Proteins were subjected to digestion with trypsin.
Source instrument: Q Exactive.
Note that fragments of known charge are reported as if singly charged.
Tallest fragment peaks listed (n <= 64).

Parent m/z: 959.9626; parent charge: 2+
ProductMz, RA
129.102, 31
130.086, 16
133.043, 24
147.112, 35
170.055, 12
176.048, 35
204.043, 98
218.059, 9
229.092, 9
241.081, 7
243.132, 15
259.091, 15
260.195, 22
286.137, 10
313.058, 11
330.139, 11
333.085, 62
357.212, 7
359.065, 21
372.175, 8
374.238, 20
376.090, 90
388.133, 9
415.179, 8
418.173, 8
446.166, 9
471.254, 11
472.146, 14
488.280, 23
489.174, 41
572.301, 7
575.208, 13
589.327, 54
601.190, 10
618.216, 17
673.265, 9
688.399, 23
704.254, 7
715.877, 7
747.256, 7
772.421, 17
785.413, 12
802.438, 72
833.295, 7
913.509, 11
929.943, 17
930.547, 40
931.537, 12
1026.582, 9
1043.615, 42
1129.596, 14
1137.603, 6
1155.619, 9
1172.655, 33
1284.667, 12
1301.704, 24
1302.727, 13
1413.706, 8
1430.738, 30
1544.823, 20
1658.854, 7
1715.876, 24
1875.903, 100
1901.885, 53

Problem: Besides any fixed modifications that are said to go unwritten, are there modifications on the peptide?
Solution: Yes, report carbamylation on the N-terminus and carbamidomethylation on C1.

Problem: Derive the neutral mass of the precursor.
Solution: 1917.911 Da, obtained as 2 × (m/z − 1.00728).

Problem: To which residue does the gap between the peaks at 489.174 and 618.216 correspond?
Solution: Difference 129.042, in line with glutamate (E) (residue mass 129.043).

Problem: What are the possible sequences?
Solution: (carb)-C(cam)GDLEEELKNVTNNLK
Probability: 0.90

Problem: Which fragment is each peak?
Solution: 129.10 [y1-H2O], 130.09 [y1-NH3], 133.04 [imm C(cam)], 147.11 [y1], 176.05 [a1], 204.04 [b1], 229.09 [int. NN], 241.08 [int. EE-H2O], 243.13 [int. LE], 259.09 [int. EE], 260.20 [y2], 286.14 [int. GDL], 330.14 [int. TNN], 357.21 [y3-NH3], 372.18 [int. LEE], 374.24 [y3], 376.09 [b3], 388.13 [int. EEE], 415.18 [int. GDLE], 471.25 [y4-NH3], 488.28 [y4], 489.17 [b4], 572.30 [y5-NH3], 589.33 [y5], 618.22 [b5], 688.40 [y6], 715.88 [y12^2+], 747.26 [b6], 772.42 [y13^2+], 785.41 [y7-NH3], 802.44 [y7], 913.51 [y8-NH3], 1026.58 [y9-NH3], 1043.62 [y9], 1172.66 [y10], 1284.67 [y11-NH3], 1301.70 [y11], 1413.71 [y12-NH3], 1430.74 [y12], 1658.85 [y14], 1715.88 [y15]

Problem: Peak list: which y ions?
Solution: y1, y2, y3, y4, y5, y6, y7, y9, y10, y11, y12, y13, y14 and y15.

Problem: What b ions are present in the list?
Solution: b1, b3, b4, b5 and b6.